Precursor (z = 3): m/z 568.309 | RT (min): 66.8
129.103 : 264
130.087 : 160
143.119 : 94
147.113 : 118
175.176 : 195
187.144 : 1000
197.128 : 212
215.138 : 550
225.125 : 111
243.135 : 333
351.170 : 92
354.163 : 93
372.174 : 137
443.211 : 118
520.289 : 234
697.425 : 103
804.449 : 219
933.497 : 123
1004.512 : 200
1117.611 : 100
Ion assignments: 147.113 (y1), 804.449 (y7), 933.497 (y8), 1004.512 (y9), 1117.611 (y10), 215.138 (b2), 129.103 (y1-H2O), 130.087 (y1-NH3), 197.128 (b2-H2O), 187.144 (a2), 225.125 (internal LE-H2O), 243.135 (internal LE), 354.163 (internal ELE-H2O), 372.174 (internal ELE), 443.211 (internal EIAE)
Proposed peptide: TLELEIAESDVEVKK [45%] / TIELEIAESDVEVKK [45%]
The I/L forms fit the peaks equally well.
Neutral mass: 1701.905 Da

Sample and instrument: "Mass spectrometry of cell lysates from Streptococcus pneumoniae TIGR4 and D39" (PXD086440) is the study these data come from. Species listed for the study: Streptococcus pneumoniae TIGR4 and Streptococcus pneumoniae D39. Enzyme used for proteolysis: trypsin. The mass spectrometer used for acquisition was Q Exactive HF.